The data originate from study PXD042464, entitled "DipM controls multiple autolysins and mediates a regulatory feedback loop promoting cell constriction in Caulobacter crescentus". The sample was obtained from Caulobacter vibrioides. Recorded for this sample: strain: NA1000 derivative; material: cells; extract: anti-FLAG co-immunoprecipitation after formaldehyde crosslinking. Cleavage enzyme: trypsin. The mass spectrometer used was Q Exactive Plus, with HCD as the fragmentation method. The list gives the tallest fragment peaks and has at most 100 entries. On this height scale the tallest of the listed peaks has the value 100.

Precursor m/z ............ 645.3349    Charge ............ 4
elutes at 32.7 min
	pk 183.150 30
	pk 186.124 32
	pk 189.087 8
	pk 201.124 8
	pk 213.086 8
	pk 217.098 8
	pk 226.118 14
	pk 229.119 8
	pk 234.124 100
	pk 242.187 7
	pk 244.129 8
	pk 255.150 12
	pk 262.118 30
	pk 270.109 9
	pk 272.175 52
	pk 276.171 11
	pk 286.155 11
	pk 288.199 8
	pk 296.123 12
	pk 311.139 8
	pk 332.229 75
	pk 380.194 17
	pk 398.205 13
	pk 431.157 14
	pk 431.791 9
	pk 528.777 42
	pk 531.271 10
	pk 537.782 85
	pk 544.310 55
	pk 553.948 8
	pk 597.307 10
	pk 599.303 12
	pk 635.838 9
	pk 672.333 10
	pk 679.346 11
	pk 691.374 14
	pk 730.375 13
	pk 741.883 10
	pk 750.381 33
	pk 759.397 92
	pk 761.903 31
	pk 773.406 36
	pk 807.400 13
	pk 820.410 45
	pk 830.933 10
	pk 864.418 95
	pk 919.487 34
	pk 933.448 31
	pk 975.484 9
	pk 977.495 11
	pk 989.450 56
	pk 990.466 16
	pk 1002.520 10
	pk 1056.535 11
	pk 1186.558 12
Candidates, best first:
#1 NFKWDEIKPQVHHVEFPDGKK, 0.99
Elemental formula: C120H176N32O32
Monoisotopic mass: 2577.3128 Da
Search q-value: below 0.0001
Protein's organism: Caulobacter vibrioides
Assigned peaks: 332.23 y3; 544.31 y5; 691.37 y6; 820.41 y7; 919.49 y8; 1056.54 y9; 528.78 y9 2+; 597.31 y10 2+; 759.40 y13 2+; 730.38 y18 3+; 262.12 b2; 933.45 b7; 531.27 b8 2+; 761.90 b12 2+; 553.95 b13 3+; 750.38 y13-H2O 2+; 234.12 a2; 186.12 int. GK; 201.12 int. VE-CO; 213.09 int. PD; 226.12 int. PQ; 229.12 int. VE; 242.19 int. IK; 270.11 int. PDG; 276.17 int. FK; 398.21 int. PDGK; 431.16 int. WDE; 599.30 int. PQVHH